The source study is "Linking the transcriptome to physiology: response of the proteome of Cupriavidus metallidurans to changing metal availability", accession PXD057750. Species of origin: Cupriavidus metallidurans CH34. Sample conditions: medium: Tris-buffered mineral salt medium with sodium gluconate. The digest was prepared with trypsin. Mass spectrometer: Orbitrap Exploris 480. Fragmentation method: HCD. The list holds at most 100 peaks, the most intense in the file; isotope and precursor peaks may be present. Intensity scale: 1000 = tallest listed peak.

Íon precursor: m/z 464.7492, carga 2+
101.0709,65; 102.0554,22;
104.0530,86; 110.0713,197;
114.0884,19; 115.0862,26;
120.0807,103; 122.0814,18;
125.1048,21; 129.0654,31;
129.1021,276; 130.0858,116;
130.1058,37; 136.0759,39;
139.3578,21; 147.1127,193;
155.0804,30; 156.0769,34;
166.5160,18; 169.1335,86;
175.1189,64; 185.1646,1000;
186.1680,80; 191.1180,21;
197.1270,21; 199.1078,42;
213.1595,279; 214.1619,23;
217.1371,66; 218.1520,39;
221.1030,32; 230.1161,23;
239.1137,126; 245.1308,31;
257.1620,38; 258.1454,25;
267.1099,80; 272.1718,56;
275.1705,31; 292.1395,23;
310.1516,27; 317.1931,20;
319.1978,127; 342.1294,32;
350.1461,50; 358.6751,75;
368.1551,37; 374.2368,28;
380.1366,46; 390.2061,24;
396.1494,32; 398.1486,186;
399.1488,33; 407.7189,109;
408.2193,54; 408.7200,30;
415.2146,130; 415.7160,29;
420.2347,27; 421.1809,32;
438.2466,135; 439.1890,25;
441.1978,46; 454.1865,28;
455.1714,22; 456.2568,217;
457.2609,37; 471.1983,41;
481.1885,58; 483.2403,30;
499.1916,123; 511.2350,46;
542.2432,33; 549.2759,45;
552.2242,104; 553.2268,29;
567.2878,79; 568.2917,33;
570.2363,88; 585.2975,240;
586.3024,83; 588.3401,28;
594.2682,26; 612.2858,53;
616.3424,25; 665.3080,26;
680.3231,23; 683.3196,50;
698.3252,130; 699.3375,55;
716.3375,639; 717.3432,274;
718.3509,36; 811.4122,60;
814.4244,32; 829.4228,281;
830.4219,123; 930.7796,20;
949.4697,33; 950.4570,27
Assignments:
immonium E: 102.0554
immonium M: 104.0530
immonium H: 110.0713
y(1)-H2O: 129.1021
y(1)-NH3: 130.0858
y(1)-H2O M+1: 130.1058
y(1): 147.1127
a(2): 185.1646
a(2) M+1: 186.1680
b(2): 213.1595
b(2) M+1: 214.1619
internal-LM-CO: 217.1371
y(2): 218.1520
internal-HT-H2O: 221.1030
internal-HT: 239.1137
internal-LM: 245.1308
internal-EH: 267.1099
internal-HTA-H2O: 292.1395
internal-HTA: 310.1516
y(3): 319.1978
internal-EHT-H2O: 350.1461
y(6)++: 358.6751
internal-EHT: 368.1551
internal-MEH-H2O: 380.1366
internal-MEH: 398.1486
internal-MEH M+1: 399.1488
y(7)++: 415.2146
y(7)++ M+1: 415.7160
y(4)-H2O: 438.2466
y(4): 456.2568
y(4) M+1: 457.2609
internal-LMEH: 511.2350
y(5)-H2O: 567.2878
y(5)-H2O M+1: 568.2917
y(5): 585.2975
y(5) M+1: 586.3024
y(6)-H2O: 698.3252
y(6): 716.3375
y(6) M+1: 717.3432
y(6) M+2: 718.3509
y(7)-H2O: 811.4122
y(7): 829.4228
y(7) M+1: 830.4219
Candidate sequences: {"VLMEHTAK": "99%"}
Chemical formula: C40H69N11O12S
Calculated monoisotopic mass: 927.4848 Da
Error: -1.0 ppm
Intensity explained: 72%
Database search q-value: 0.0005
From protein: Acetyl-CoA:acetoacetyl-CoA transferase, beta subunit (atoA, Q1LP86)
Species: Cupriavidus metallidurans
Cleavage: one end was not made by the enzyme